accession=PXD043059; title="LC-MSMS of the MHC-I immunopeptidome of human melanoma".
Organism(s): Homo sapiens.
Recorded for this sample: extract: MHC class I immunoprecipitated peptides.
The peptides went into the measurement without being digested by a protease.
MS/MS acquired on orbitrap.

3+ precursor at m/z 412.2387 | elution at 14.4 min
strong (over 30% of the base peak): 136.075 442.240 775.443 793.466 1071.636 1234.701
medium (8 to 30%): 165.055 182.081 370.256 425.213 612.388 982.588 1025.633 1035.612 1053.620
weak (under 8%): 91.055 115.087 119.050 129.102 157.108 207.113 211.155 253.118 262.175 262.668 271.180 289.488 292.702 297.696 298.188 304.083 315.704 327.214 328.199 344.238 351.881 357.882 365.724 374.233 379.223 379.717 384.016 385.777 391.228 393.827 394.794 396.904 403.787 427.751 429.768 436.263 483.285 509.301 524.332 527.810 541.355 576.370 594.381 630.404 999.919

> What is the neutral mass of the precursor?
In daltons, 1233.694, from (m/z − 1.00728) × 3.

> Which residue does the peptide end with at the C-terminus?
Tyrosine (Y)

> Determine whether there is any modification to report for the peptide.
No.

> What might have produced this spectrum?
RVADQRKKAY
Confidence: 0.99
Alternative assignments: none close

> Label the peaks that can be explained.
136.075 = immonium Y | 182.081 = y1 | 253.118 = y2 | 327.214 = b3 | 425.213 = b4-NH3 | 427.751 = b7++ | 442.240 = b4 | 483.285 = b8-NH3++ | 509.301 = y4 | 541.355 = internal-QRKK | 793.466 = y6 | 982.588 = b8 | 1025.633 = a9 | 1035.612 = b9-H2O | 1053.620 = b9 | 1234.701 = p

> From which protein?
Cytochrome c oxidase subunit 6C (COX6C, P09669), residues 40 to 49.

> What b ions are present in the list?
b3, b4, b7, b8 and b9.

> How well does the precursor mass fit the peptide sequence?
Calculated m/z 412.2387 implies an error of +0.1 ppm.

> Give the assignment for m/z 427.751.
What appears at m/z 427.751 is b7++, namely the first 7 residues (RVADQRK), charge 2+.